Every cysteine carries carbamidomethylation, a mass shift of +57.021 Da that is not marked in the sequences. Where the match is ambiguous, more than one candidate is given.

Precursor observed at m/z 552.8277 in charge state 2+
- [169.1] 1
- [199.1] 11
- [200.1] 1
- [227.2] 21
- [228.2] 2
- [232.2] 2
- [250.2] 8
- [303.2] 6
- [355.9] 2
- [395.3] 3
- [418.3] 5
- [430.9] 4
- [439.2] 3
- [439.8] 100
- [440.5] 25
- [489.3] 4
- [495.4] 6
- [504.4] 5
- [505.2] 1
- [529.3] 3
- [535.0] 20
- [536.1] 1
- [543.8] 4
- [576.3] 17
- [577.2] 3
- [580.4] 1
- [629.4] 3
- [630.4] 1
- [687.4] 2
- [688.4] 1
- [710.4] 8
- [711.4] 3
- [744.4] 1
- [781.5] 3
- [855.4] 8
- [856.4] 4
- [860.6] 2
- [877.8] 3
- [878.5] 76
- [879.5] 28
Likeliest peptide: PEPAK(+6.02)SAPAPK(+6.02), probability 0.99
Chemical formula: C37[13C]12H81N13O15; Calculated monoisotopic mass: 1103.6378 Da; Mass error: +2.8 ppm; Intensity explained: 81%; Neutral mass: 1103.641 Da; Order taken from the database: P8-A9, P10-K11
Marked peaks:
- 199.1: a2
- 227.2: b2
- 232.2: y2-H2O
- 250.2: y2
- 303.2: y3-H2O
- 355.9: y7^2
- 395.3: b4
- 418.3: y4
- 439.8: y9^2
- 489.3: y5
- 504.4: y10^2
- 529.3: b5
- 543.8: precursor-H2O^2
- 576.3: y6
- 577.2: y6 M+1
- 687.4: b7
- 688.4: b7 M+1
- 710.4: y7
- 711.4: y7 M+1
- 781.5: y8
- 855.4: b9
- 856.4: b9 M+1
- 860.6: y9-H2O
- 878.5: y9
- 879.5: y9 M+1

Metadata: In terms of species, the sample is from Mus musculus. Conditions of this sample: treatment: pulsed SILAC heavy lysine diet. Protease used: trypsin. MS/MS fragmentation: CID. Fragment m/z values are accurate only to about 0.5.